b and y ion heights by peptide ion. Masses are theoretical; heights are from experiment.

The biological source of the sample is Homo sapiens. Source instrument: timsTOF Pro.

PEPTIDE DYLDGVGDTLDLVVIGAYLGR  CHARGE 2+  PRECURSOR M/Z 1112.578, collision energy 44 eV
345.224 ... 34 [y3]
392.182 ... 23 [b3]
507.209 ... 33 [b4]
508.288 ... 32 [y4]
564.230 ... 26 [b5]
579.325 ... 26 [y5]
636.346 ... 100 [y6]
663.298 ... 35 [b6]
720.320 ... 29 [b7]
749.430 ... 51 [y7]
835.347 ... 35 [b8]
848.499 ... 40 [y8]
936.395 ... 10 [b9]
947.567 ... 24 [y9]
1049.479 ... 13 [b10]
1060.651 ... 14 [y10]
1164.505 ... 3 [b11]
1175.678 ... 35 [y11]
1277.590 ... 17 [b12]
1288.762 ... 3 [y12]
1389.810 ... 18 [y13]
1475.726 ... 10 [b14]

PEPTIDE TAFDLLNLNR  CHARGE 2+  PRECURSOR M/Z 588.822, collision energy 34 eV
289.162 ... 42 [y2]
402.246 ... 46 [y3]
435.187 ... 56 [b4]
516.289 ... 34 [y4]
548.271 ... 22 [b5]
629.373 ... 100 [y5]
742.457 ... 36 [y6]
857.484 ... 85 [y7]
1004.552 ... 48 [y8]

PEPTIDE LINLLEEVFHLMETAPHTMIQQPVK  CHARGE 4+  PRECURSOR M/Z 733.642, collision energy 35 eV
341.218 ... 49 [b3]
343.234 ... 42 [y3]
454.302 ... 47 [b4]
471.293 ... 91 [y4]
567.386 ... 31 [b5]
589.821 ... 89 [y10^2]
599.351 ... 28 [y5]
675.864 ... 62 [y12^2]
712.435 ... 100 [y6]
843.476 ... 39 [y7]
862.447 ... 6 [y15^2]
924.540 ... 6 [b8]
944.523 ... 39 [y8]
1004.511 ... 40 [y17^2]
1118.566 ... 56 [y19^2]

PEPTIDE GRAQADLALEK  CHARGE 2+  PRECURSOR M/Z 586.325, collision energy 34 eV
276.155 ... 54 [y2]
413.226 ... 27 [b4]
460.277 ... 33 [y4]
484.263 ... 57 [b5]
573.361 ... 37 [y5]
599.290 ... 65 [b6]
712.374 ... 26 [b7]
783.411 ... 100 [b8]
896.495 ... 25 [b9]
1025.537 ... 14 [b10]

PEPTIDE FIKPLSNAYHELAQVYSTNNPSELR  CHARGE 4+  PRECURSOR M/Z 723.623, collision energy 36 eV
288.203 ... 83 [y2]
301.169 ... 99 [y5^2]
417.246 ... 61 [y3]
486.307 ... 35 [b4]
586.317 ... 55 [b10^2]
601.330 ... 69 [y5]
707.380 ... 100 [b12^2]
715.373 ... 7 [y6]
806.928 ... 48 [b14^2]
829.416 ... 89 [y7]
856.462 ... 50 [b15^2]
930.464 ... 53 [y8]
981.510 ... 67 [b17^2]
1017.496 ... 46 [y9]
1180.559 ... 32 [y10]

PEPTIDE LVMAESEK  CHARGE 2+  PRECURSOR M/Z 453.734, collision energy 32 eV
363.187 ... 100 [y3]
492.230 ... 77 [y4]
563.267 ... 95 [y5]
694.308 ... 92 [y6]
793.376 ... 85 [y7]

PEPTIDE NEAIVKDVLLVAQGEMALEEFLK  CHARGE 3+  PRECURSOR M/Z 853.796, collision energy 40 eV
244.093 ... 59 [b2]
315.130 ... 33 [b3]
428.214 ... 83 [b4]
491.782 ... 58 [b9^2]
527.282 ... 24 [b5]
536.308 ... 47 [y4]
548.324 ... 43 [b10^2]
597.858 ... 36 [b11^2]
633.377 ... 65 [b12^2]
647.821 ... 18 [y11^2]
655.377 ... 28 [b6]
665.350 ... 98 [y5]
683.340 ... 36 [y12^2]
697.406 ... 51 [b13^2]
778.435 ... 24 [y6]
790.438 ... 45 [b15^2]
849.472 ... 100 [y7]
869.473 ... 6 [b8]
980.512 ... 28 [y8]
982.557 ... 21 [b9]
1095.641 ... 46 [b10]
1109.555 ... 36 [y9]
1166.576 ... 27 [y10]
1194.709 ... 27 [b11]
1294.635 ... 50 [y11]
1365.672 ... 55 [y12]

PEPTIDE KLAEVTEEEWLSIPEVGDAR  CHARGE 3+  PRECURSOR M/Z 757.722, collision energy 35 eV
246.156 ... 49 [y2]
372.188 ... 47 [y7^2]
517.273 ... 35 [y5]
608.298 ... 75 [b10^2]
642.382 ... 42 [b6]
646.315 ... 47 [y6]
664.840 ... 68 [b11^2]
686.349 ... 74 [y12^2]
708.356 ... 56 [b12^2]
743.368 ... 100 [y7]
856.452 ... 48 [y8]
900.467 ... 40 [b8]
943.484 ... 67 [y9]
1029.510 ... 12 [b9]
1056.568 ... 33 [y10]
1215.589 ... 34 [b10]

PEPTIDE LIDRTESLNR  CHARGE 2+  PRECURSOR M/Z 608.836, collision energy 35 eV
289.162 ... 58 [y2]
402.246 ... 62 [y3]
489.278 ... 100 [y4]
599.351 ... 83 [b5]
618.321 ... 78 [y5]
719.368 ... 60 [y6]
728.394 ... 67 [b6]
928.510 ... 61 [b8]
1042.553 ... 53 [b9]

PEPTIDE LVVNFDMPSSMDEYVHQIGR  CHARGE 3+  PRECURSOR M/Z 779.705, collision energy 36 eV
213.160 ... 91 [b2]
473.283 ... 61 [y4]
573.340 ... 25 [b5]
610.342 ... 57 [y5]
759.854 ... 59 [y13^2]
819.407 ... 72 [b7]
825.374 ... 53 [y14^2]
882.888 ... 59 [y15^2]
1013.443 ... 61 [y17^2]
1062.978 ... 100 [y18^2]